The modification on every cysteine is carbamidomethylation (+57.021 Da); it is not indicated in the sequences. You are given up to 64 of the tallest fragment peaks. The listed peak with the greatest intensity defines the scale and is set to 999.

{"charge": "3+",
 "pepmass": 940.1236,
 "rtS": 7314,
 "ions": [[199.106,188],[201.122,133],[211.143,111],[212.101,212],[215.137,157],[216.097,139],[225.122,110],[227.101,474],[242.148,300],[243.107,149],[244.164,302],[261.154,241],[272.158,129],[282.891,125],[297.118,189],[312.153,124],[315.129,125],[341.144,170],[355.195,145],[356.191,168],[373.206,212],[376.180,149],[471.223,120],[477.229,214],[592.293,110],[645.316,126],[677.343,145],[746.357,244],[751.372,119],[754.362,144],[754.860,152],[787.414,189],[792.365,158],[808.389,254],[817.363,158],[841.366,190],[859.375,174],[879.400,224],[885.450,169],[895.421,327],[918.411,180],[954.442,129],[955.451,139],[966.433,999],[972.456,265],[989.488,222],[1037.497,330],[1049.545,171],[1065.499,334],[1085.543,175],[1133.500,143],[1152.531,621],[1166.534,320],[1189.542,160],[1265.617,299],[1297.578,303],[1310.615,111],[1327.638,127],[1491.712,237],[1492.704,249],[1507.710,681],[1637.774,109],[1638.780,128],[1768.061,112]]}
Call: EGQSQDTLLLQNPELSVSSDSLTDNK
Assignment confidence: firm, 99%
PTMs: none
Chemical formula: C116H192N32O49
Explained intensity: 44%
Cleavages seen: 15 of 25
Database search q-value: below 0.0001
From protein: Uncharacterized LOC115573344 (apol1, A0A671WG68)
Protein positions: 87-112
Measured neutral mass: 2817.349 Da
Order taken from the database: E1-Q3, S4-L8, Q11-N12, P13-E14, S21-L22, N25-K26
Marked peaks: {"y2+": 261.154, "b3-H2O+": 297.118, "b3+": 315.129, "int(NPE)": 341.144, "int(LQN)": 356.191, "y3+": 376.180, "y4+": 477.229, "y6+": 677.343, "y14++": 746.357, "y7+": 792.365, "b8-H2O+": 841.366, "b8+": 859.375, "y8+": 879.400, "b9-H2O+": 954.442, "b9-H2O+ iso1": 955.451, "y9+": 966.433, "b9+": 972.456, "y10+": 1065.499, "b10+": 1085.543, "y11+": 1152.531, "y12+": 1265.617, "b12-NH3+": 1310.615, "b12+": 1327.638, "y14+": 1491.712, "y14+ iso1": 1492.704}

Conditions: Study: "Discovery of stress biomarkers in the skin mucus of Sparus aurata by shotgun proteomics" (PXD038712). Sample from Sparus aurata. Digestion protease: trypsin. The mass spectrometer used for acquisition was Q Exactive.